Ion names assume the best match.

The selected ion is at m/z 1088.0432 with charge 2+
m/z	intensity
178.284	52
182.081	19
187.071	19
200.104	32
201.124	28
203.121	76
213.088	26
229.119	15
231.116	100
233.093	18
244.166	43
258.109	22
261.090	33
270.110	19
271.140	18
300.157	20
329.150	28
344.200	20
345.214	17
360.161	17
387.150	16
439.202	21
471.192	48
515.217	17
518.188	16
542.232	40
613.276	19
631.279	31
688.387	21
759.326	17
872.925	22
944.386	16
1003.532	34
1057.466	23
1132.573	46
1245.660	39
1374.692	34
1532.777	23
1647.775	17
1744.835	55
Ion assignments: 201.124: int IS; 203.121: a2; 213.088: int PD; 231.116: b2; 244.166: y2; 270.110: int PDG; 344.200: b3; 872.925: y16++; 1003.532: y9; 1132.573: y10; 1245.660: y11; 1374.692: y12; 1532.777: y14; 1647.775: y15; 1744.835: y16
Leading candidate: MVISPDGTELESEIIETSPK
Estimated probability: 98%
Other possibilities: none
Precursor error: +2.5 ppm; Bond coverage: 10 of 19; Observed mass: 2174.072 Da; Residues whose order the peaks leave open: M1-V2, G7-T8, S12-S18, P19-K20

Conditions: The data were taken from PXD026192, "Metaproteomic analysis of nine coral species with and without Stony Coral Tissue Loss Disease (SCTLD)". Coral skeleton with tissue was lysed in 5% SDS by brushing and tip sonication, then reduced (DTT), alkylated (CAA) and trypsin-digested on micro S-traps; label-free bottom-up LC-MS/MS on an Orbitrap Fusion Lumos. Experimental condition: organism: Pseudodiploria clivosa; material: coral nubbin (tissue with skeleton). Protease for the digest: trypsin. Data acquired on Orbitrap Fusion Lumos.